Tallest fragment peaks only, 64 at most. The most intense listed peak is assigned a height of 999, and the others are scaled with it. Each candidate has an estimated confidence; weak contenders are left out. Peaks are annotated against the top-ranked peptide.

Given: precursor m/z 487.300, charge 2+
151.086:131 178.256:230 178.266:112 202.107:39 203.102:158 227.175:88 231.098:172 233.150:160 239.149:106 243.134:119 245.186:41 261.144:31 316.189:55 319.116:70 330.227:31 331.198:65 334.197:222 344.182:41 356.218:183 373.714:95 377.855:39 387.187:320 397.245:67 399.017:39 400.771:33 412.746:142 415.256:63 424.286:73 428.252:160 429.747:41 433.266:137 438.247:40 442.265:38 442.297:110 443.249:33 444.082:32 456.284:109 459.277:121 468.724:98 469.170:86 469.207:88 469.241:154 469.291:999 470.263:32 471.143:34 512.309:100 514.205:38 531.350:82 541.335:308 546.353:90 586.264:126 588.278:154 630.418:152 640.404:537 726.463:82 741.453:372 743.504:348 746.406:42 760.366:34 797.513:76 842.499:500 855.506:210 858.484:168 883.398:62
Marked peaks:
mz,ion
233.15,y2
334.20,y3
433.27,y4
546.35,y5
428.25,b4
541.34,b5
640.40,b6
741.45,b7
842.50,b8
316.19,y3-18
415.26,y4-18
412.75,b8-18^2+
443.25,internal EIVT
Match: KLGEIVTTI, 0.99
Calculated monoisotopic mass: 972.5855 Da
Intensity explained: 32%
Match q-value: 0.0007
Residues the ladder does not order: K1-E4

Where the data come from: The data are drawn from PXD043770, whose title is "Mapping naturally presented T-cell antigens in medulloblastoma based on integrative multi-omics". This sample is of Homo sapiens origin. Sample conditions: material: brain tumor tissue; clinical group: medulloblastoma; extract: HLA class I immunoprecipitation (W6/32). The peptides were analyzed without enzymatic digestion. Spectra were acquired by CID fragmentation; the instrument was Orbitrap Fusion Lumos.